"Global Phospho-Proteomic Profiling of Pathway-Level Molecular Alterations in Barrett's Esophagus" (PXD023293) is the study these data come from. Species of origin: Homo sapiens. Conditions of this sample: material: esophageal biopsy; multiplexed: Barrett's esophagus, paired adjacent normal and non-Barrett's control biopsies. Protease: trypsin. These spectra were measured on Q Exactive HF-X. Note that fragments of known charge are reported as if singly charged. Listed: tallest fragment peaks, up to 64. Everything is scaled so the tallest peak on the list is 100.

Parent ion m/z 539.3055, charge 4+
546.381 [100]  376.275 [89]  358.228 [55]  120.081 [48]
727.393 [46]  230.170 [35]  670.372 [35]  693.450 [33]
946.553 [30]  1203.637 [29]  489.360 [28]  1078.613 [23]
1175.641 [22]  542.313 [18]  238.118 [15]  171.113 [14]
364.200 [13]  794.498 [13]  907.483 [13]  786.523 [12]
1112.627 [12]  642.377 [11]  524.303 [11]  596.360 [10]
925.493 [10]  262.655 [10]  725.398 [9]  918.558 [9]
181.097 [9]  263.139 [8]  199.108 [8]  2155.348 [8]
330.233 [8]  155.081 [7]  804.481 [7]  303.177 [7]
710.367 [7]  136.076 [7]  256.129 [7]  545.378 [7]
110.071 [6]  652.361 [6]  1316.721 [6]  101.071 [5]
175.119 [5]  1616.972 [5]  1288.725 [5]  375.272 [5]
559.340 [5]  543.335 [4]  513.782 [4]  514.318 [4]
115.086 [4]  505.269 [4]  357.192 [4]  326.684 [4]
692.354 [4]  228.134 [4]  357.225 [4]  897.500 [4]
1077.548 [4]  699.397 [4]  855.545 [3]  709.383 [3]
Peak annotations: 376.28 is y1 +K(tmt); 596.36 is y3 +GY; 725.40 is y4 +E; 786.52 is b3 +(tmt)-K(tmt)AQ; 946.55 is b4 +C(cam); 1203.64 is b6 +PC(cam); 1316.72 is b7 +I; 918.56 is a4; 1175.64 is a6; 1288.73 is a7; 101.07 is imm. Q; 136.08 is imm. Y; 230.17 is cleaved tag
Putative peptide: (tmt)-K(tmt)AQC(cam)PC(cam)ILEGYK(tmt)
ID confidence: 99%
Molecular formula: C87[13C]12H163N20[15N]3O25S2
Theoretical neutral mass: 2153.1946 Da
Mass error: -0.8 ppm
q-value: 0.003
Observed mass: 2153.193 Da